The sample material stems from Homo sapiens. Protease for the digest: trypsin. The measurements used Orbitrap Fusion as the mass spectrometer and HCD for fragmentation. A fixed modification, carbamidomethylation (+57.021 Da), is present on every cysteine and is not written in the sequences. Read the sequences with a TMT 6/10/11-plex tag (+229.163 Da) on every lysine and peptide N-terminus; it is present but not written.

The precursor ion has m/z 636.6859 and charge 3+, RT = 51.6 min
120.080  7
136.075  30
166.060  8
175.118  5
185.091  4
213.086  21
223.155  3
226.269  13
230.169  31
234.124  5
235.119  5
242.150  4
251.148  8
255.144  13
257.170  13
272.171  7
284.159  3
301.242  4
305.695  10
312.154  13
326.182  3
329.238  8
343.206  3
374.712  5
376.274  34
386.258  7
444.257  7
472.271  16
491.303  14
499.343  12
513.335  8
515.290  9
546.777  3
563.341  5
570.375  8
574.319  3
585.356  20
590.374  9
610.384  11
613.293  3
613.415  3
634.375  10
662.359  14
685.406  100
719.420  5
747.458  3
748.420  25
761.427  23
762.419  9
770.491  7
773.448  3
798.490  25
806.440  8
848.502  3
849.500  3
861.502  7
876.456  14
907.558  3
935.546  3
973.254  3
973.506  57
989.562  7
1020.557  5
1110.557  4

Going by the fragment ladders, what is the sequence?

The uncharged mass of the precursor at m/z 636.6859 (3+) is 1907.036 Da.

y ladder (C-terminus first), start = water + proton (19.018):
y1 175.118: +156.100 = R
y2 272.171: +97.053 = P
y3 343.206: +71.035 = A
y4 444.257: +101.051 = T
y5 515.290: +71.033 = A
y6 662.359: +147.069 = F
y7 761.427: +99.068 = V
y8 876.456: +115.029 = D
y9 973.506: +97.050 = P
y10 1110.557: +137.051 = H
The gap from the last y ion to the whole peptide (MH+) is 797.49, which corresponds to a gap of unknown composition

b ions: N-terminus first, starting mass one proton (1.007):
b1 329.238: +328.231 = V with the terminal +229.16
b2 386.258: +57.020 = G
b3 499.343: +113.085 = L/I
b4 570.375: +71.032 = A
b5 685.406: +115.031 = D
b6 798.490: +113.084 = L/I
b7 935.546: +137.056 = H

Matched peptide: VGLADLHPDVFATAPR. Calculated mass: 1907.047 Da. Caveat: nothing in these steps tells L from I.

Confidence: secure, 99%
Marked peaks: immonium F (120.080), y(1) (175.118), internal PD-CO (185.091), internal PD (213.086), internal LH-CO (223.155), cleaved tag (230.169), internal HP (235.119), internal GLA (242.150), internal LH (251.148), y(2)-NH3 (255.144), y(2) (272.171), a(1) (301.242), internal PDV (312.154), y(3)-NH3 (326.182), b(1) (329.238), y(3) (343.206), b(2) (386.258), y(4) (444.257), b(3) (499.343), y(5) (515.290), y(10)-H2O²⁺ (546.777), b(4) (570.375), b(9)²⁺ (574.319), y(6) (662.359), b(5) (685.406), y(7) (761.427), a(6) (770.491), b(6) (798.490), y(8) (876.456), a(7) (907.558), b(7) (935.546), y(9) (973.506), y(10) (1110.557)